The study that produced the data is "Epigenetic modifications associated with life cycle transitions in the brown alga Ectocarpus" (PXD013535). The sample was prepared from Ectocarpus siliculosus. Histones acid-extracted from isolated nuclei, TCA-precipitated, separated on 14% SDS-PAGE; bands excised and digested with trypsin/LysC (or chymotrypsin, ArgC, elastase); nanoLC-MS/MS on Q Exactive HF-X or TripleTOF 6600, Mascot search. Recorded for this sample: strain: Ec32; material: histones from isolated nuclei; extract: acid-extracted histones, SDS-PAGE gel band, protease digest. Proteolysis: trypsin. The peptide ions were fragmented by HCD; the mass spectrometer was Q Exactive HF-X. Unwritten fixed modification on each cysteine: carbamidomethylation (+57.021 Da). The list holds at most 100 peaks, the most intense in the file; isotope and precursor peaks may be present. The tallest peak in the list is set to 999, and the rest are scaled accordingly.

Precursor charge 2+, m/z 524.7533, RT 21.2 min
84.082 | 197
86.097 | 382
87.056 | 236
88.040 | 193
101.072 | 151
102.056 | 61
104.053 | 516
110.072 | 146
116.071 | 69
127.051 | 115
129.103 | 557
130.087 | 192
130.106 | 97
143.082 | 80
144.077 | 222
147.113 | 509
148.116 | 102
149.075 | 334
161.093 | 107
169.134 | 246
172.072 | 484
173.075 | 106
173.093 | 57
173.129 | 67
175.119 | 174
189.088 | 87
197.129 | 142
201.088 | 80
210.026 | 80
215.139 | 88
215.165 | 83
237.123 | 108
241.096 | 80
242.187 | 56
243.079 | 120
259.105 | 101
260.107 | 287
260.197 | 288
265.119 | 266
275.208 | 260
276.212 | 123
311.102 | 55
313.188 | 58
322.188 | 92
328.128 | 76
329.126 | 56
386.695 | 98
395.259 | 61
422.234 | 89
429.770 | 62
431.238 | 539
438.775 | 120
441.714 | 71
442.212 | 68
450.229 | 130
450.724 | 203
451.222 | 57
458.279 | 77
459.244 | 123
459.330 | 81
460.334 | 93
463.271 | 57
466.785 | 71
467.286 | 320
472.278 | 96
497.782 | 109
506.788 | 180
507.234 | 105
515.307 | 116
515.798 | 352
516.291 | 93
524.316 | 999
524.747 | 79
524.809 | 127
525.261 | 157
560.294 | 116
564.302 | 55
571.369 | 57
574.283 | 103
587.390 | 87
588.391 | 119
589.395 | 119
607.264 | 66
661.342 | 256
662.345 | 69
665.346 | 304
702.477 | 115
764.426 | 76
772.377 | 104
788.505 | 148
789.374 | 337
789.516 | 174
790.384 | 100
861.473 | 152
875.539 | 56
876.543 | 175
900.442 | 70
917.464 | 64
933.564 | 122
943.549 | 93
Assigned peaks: 175.119 = y1+; 322.188 = y2+; 459.244 = y3+; 560.294 = y4+; 661.342 = y5+; 917.464 = y7+; 260.107 = b2+; 772.377 = y6-NH3+; 386.695 = y6-NH3++; 900.442 = y7-NH3+; 450.229 = y7-H2O++; 450.724 = y7-NH3++; 243.079 = b2-NH3+; 101.072 = immonium Q; 104.053 = immonium M; 110.072 = immonium H; 451.222 = y7-NH3++ M+1; 662.345 = y5+ M+1
What it could be:
#1 MQQTTHFR - very strong, 99%
PTMs: none | Formula: C44H69N15O13S | Mass error: +0.0 ppm | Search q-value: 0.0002 | Protein match: RRM domain-containing protein (Esi_0079_0044, D7G6S0) | Position in protein: 263-270 | Taxon: Ectocarpus siliculosus | Measured neutral mass: 1047.492 Da | Residues the ladder does not order: none